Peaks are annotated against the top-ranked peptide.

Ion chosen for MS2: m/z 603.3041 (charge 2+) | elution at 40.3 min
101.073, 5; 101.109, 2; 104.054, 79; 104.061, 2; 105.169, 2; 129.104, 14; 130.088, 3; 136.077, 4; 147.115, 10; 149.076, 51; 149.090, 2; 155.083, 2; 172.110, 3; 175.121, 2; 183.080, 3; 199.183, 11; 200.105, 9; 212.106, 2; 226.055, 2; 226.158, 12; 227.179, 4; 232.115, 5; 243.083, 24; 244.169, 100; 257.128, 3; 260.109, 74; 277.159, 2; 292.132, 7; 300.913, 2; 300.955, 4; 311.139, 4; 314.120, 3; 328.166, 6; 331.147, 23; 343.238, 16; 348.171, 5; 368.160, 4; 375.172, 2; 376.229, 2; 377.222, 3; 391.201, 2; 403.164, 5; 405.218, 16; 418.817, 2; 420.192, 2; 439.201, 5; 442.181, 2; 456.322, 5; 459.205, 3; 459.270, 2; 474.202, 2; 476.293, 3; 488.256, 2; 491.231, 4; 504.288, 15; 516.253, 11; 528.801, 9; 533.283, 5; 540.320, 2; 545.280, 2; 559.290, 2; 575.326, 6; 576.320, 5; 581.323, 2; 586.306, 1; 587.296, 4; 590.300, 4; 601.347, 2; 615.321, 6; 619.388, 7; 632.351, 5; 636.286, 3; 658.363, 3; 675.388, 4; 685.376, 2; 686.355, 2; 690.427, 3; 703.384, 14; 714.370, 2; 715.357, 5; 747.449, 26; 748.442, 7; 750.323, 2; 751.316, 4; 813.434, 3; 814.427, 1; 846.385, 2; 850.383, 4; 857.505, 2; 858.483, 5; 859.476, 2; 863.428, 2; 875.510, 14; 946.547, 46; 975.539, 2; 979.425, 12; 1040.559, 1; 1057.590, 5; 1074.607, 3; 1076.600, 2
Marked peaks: y1 175.121 | y3 391.201 | y5 636.286 | y6 751.316 | y7 850.383 | y8 979.425 | b2 227.179 | a2 199.183 | M immonium 104.054
Peptide candidates:
1. LIEVDNMSER (prob. 0.90)
Elemental formula: C49H84N14O19S
Precursor mass error: +14.8 ppm
Matched intensity: 14%
Cleavages seen: 6 of 9
Neutral mass: 1204.594 Da
Order taken from the database: N6-M7, S8-E9
Apparently also in the isolation window: MQAQGAYLVPK [z=2] - y1 147.115 | y2 244.169 | b2 260.109 | b3 331.147 | y3 343.238 | y4 456.322 | b4 459.205 | y5 619.388 | y6 690.427 | y7 747.449 | y8 875.510 | y9 946.547 | y10 1074.607

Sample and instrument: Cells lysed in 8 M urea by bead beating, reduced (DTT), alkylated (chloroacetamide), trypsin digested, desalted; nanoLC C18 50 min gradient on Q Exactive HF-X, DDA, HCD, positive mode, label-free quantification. The sample: material: bacterial cells; medium: meat simulation medium; time: exponential growth phase. The peptides result from digestion with trypsin. Precursors were fragmented using HCD; instrument: Q Exactive HF-X.